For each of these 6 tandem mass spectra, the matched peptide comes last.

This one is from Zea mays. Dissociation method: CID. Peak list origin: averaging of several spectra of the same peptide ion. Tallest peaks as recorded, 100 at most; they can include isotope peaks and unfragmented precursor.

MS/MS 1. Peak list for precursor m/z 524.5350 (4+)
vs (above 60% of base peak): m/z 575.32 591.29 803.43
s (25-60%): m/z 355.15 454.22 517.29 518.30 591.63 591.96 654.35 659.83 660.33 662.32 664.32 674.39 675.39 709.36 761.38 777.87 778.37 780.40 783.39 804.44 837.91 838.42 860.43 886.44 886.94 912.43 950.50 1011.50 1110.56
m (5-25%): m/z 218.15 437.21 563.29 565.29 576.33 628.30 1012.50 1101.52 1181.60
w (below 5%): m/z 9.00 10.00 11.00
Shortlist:
#1 PILPDAAVHAVVEEHALDAK (confident)
Bond coverage: 13 of 19
What each peak is: {"218.15": "y2", "355.15": "internal PDAA", "437.21": "internal HALD", "454.22": "internal PDAAV", "517.29": "y5", "518.30": "b5-H2O", "654.35": "y6", "659.83": "y12++", "660.33": "y12++ isotope", "709.36": "y13++", "780.40": "y15++", "783.39": "y7", "837.91": "y16++", "838.42": "y16++ isotope", "886.44": "y17++", "886.94": "y17++ isotope", "912.43": "y8", "1011.50": "y9", "1012.50": "y9 isotope", "1110.56": "y10", "1181.60": "y11"}

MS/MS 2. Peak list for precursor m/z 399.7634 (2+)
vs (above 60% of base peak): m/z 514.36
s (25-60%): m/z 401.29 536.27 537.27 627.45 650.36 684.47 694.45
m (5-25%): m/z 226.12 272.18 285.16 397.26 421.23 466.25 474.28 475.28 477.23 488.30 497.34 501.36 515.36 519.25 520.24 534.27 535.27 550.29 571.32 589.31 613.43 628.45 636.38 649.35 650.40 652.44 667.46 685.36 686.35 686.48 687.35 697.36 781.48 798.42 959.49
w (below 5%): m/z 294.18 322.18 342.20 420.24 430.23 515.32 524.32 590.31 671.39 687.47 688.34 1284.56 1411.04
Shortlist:
#1 NGLLLLR (confident)
Bond coverage: 3 of 6
What each peak is: {"285.16": "b3", "497.34": "y4-NH3", "514.36": "y4", "515.36": "y4 isotope", "627.45": "y5", "628.45": "y5 isotope", "667.46": "y6-NH3", "684.47": "y6"}

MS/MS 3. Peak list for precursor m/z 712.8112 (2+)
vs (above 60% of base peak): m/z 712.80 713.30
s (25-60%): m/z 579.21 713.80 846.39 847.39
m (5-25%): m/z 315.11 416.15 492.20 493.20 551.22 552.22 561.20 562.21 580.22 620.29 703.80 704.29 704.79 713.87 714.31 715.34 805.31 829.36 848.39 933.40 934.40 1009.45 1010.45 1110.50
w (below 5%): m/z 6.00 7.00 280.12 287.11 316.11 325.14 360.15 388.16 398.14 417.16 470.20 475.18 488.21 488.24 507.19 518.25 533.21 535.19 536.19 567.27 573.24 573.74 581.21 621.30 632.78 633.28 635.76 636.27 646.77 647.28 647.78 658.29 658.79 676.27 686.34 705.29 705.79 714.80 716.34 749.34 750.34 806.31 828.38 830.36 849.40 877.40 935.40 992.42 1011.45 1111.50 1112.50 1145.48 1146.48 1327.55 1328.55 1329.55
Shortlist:
#1 PGC(+57.02)TYPEKPDFN (confident)
Bond coverage: 10 of 11
What each peak is: {"280.12": "y2", "287.11": "a3", "315.11": "b3", "316.11": "b3 isotope", "360.15": "internal PDF", "388.16": "a4", "398.14": "b4-H2O", "416.15": "b4", "417.16": "b4 isotope", "475.18": "y4-NH3", "488.24": "internal KPDF", "492.20": "y4", "493.20": "y4 isotope", "518.25": "internal YPEK", "551.22": "a5", "552.22": "a5 isotope", "561.20": "b5-H2O", "562.21": "b5-H2O isotope", "567.27": "internal PEKPD", "573.24": "b10++", "573.74": "b10++ isotope", "579.21": "b5", "580.22": "b5 isotope", "581.21": "b5 2nd isotope", "620.29": "y5", "621.30": "y5 isotope", "635.76": "y10++", "636.27": "y10++ isotope", "646.77": "b11++", "647.28": "b11++ isotope", "647.78": "b11++ 2nd isotope", "676.27": "b6", "703.80": "precursor-H2O++", "704.29": "precursor-NH3++", "704.79": "precursor-NH3++ isotope", "705.29": "precursor-NH3++ 2nd isotope", "705.79": "precursor-NH3++ 3rd isotope", "712.80": "precursor++", "713.30": "precursor++ isotope", "713.80": "precursor++ 2nd isotope", "714.31": "precursor++ 3rd isotope", "749.34": "y6", "750.34": "y6 isotope", "805.31": "b7", "806.31": "b7 isotope", "828.38": "y7-H2O", "829.36": "y7-NH3", "830.36": "y7-NH3 isotope", "846.39": "y7", "847.39": "y7 isotope", "848.39": "y7 2nd isotope", "849.40": "y7 3rd isotope", "933.40": "b8", "934.40": "b8 isotope", "935.40": "b8 2nd isotope", "992.42": "y8-NH3", "1009.45": "y8", "1010.45": "y8 isotope", "1011.45": "y8 2nd isotope", "1110.50": "y9", "1111.50": "y9 isotope", "1112.50": "y9 2nd isotope", "1145.48": "b10", "1146.48": "b10 isotope", "1327.55": "y11", "1328.55": "y11 isotope", "1329.55": "y11 2nd isotope"}

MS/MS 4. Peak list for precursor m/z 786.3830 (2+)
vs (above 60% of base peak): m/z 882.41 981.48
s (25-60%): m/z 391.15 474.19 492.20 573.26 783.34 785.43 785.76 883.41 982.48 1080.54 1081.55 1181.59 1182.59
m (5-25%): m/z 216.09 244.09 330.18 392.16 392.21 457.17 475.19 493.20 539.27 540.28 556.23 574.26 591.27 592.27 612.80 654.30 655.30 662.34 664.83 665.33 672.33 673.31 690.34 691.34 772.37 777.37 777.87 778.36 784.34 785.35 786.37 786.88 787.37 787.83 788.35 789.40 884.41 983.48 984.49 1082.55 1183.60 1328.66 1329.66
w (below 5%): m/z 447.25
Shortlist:
#1 NEFTVVVEDFSTGK (confident)
Bond coverage: 9 of 13
What each peak is: {"216.09": "a2", "244.09": "b2", "391.15": "b3", "392.16": "b3 isotope", "392.21": "y4", "447.25": "internal FTVV", "474.19": "b4-H2O", "475.19": "b4-H2O isotope", "492.20": "b4", "493.20": "b4 isotope", "539.27": "y5", "540.28": "y5 isotope", "573.26": "b5-H2O", "574.26": "b5-H2O isotope", "591.27": "b5", "592.27": "b5 isotope", "654.30": "y6", "655.30": "y6 isotope", "662.34": "a6", "664.83": "y12++", "665.33": "y12++ isotope", "672.33": "b6-H2O", "673.31": "b6-NH3", "690.34": "b6", "691.34": "b6 isotope", "772.37": "b7-NH3", "777.37": "precursor-H2O++", "777.87": "precursor-H2O++ isotope", "778.36": "precursor-H2O++ 2nd isotope", "783.34": "y7", "784.34": "y7 isotope", "785.35": "y7 2nd isotope", "786.37": "precursor++", "786.88": "precursor++ isotope", "787.37": "precursor++ 2nd isotope", "789.40": "b7", "882.41": "y8", "883.41": "y8 isotope", "884.41": "y8 2nd isotope", "981.48": "y9", "982.48": "y9 isotope", "983.48": "y9 2nd isotope", "984.49": "y9 3rd isotope", "1080.54": "y10", "1081.55": "y10 isotope", "1082.55": "y10 2nd isotope", "1181.59": "y11", "1182.59": "y11 isotope", "1183.60": "y11 2nd isotope", "1328.66": "y12", "1329.66": "y12 isotope"}

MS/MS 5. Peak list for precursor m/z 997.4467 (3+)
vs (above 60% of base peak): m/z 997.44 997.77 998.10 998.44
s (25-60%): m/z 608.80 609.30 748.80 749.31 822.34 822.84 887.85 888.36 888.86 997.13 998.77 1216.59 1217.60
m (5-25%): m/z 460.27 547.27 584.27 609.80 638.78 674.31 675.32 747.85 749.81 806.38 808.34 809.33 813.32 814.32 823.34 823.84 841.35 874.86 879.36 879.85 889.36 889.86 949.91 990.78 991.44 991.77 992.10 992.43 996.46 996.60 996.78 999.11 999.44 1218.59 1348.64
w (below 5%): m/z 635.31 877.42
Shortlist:
#1 NHAAAIGGNATDGC(+57.02)GEFMPSGEEGSLEALK (probable)
Bond coverage: 7 of 29
What each peak is: {"460.27": "y4", "608.80": "y12++", "609.30": "y12++ isotope", "609.80": "y12++ 2nd isotope", "635.31": "b7", "674.31": "y13++", "747.85": "y14++", "748.80": "b16++", "749.31": "b16++ isotope", "749.81": "b16++ 2nd isotope", "806.38": "b9", "813.32": "b17-H2O++", "822.34": "b17++", "822.84": "b17++ isotope", "823.34": "b17++ 2nd isotope", "823.84": "b17++ 3rd isotope", "877.42": "b10", "887.85": "b18++", "888.36": "b18++ isotope", "888.86": "b18++ 2nd isotope", "889.36": "b18++ 3rd isotope", "991.44": "precursor-H2O+++", "991.77": "precursor-H2O+++ isotope", "992.10": "precursor-H2O+++ 2nd isotope", "992.43": "precursor-H2O+++ 3rd isotope", "997.44": "precursor+++", "997.77": "precursor+++ isotope", "998.10": "precursor+++ 2nd isotope", "998.44": "precursor+++ 3rd isotope", "1216.59": "y12", "1217.60": "y12 isotope", "1218.59": "y12 2nd isotope"}

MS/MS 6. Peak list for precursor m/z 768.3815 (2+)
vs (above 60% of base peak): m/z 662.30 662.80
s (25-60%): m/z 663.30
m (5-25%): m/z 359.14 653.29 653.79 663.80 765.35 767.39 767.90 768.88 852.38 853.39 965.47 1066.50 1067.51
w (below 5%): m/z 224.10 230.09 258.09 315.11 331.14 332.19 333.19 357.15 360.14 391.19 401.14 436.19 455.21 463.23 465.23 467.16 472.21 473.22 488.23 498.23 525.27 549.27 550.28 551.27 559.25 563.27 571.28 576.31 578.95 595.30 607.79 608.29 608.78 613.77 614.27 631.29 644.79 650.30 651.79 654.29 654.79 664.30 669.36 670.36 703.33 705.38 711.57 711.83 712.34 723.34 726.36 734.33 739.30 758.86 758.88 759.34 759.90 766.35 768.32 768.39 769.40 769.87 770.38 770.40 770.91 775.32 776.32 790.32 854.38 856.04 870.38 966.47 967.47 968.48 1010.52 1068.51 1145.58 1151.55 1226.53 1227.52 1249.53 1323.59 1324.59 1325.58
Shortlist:
#1 LVPC(+57.02)TLSTDLC(+57.02)TR (confident)
Bond coverage: 9 of 12
What each peak is: {"230.09": "internal PC(+57.02)-CO", "258.09": "internal PC(+57.02)", "359.14": "internal PC(+57.02)T", "360.14": "internal PC(+57.02)T isotope", "436.19": "y3", "472.21": "internal PC(+57.02)TL", "473.22": "internal PC(+57.02)TL isotope", "549.27": "y4", "550.28": "y4 isotope", "559.25": "internal PC(+57.02)TLS", "571.28": "b5", "613.77": "y10++", "614.27": "y10++ isotope", "653.29": "y11-H2O++", "653.79": "y11-H2O++ isotope", "654.29": "y11-H2O++ 2nd isotope", "654.79": "y11-H2O++ 3rd isotope", "662.30": "y11++", "662.80": "y11++ isotope", "663.30": "y11++ 2nd isotope", "663.80": "y11++ 3rd isotope", "711.83": "y12++", "712.34": "y12++ isotope", "765.35": "y6", "766.35": "y6 isotope", "852.38": "y7", "853.39": "y7 isotope", "854.38": "y7 2nd isotope", "965.47": "y8", "966.47": "y8 isotope", "967.47": "y8 2nd isotope", "968.48": "y8 3rd isotope", "1066.50": "y9", "1067.51": "y9 isotope", "1068.51": "y9 2nd isotope", "1226.53": "y10", "1227.52": "y10 isotope", "1323.59": "y11", "1324.59": "y11 isotope", "1325.58": "y11 2nd isotope"}